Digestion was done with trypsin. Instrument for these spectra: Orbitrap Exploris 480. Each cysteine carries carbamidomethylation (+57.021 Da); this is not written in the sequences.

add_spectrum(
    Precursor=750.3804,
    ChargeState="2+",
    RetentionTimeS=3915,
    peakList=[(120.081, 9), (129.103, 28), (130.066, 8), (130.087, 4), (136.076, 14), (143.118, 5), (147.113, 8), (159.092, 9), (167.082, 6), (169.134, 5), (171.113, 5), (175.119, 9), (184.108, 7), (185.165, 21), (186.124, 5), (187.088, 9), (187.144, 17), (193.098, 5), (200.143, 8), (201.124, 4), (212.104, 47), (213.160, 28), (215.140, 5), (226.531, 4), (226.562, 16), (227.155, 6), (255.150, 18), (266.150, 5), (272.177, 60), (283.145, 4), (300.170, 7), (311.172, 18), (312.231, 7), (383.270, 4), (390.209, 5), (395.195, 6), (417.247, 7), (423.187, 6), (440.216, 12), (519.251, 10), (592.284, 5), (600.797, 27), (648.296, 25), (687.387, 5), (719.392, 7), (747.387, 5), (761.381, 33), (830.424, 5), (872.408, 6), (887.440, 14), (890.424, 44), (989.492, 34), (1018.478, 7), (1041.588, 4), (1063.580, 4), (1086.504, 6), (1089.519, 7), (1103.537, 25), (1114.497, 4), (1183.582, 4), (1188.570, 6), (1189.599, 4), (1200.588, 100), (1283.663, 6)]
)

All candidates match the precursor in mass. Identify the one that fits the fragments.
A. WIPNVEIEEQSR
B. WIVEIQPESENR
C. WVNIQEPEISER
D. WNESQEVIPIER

Candidate A: WIPNVEIEEQSR. How many b and y ions does each candidate match? 11 for A, 4 for B, 1 for C and 2 for D.

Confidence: very strong
Assigned peaks:
* 159.092 = Imm-W
* 175.119 = y1
* 184.108 = int PN-CO
* 212.104 = int PN
* 272.177 = a2
* 300.170 = b2
* 311.172 = int PNV
* 390.209 = y3
* 440.216 = int PNVE
* 519.251 = y4
* 592.284 = y10-NH3^2
* 600.797 = y10^2
* 648.296 = y5
* 761.381 = y6
* 872.408 = y7-H2O
* 890.424 = y7
* 989.492 = y8
* 1086.504 = y9-NH3
* 1103.537 = y9
* 1200.588 = y10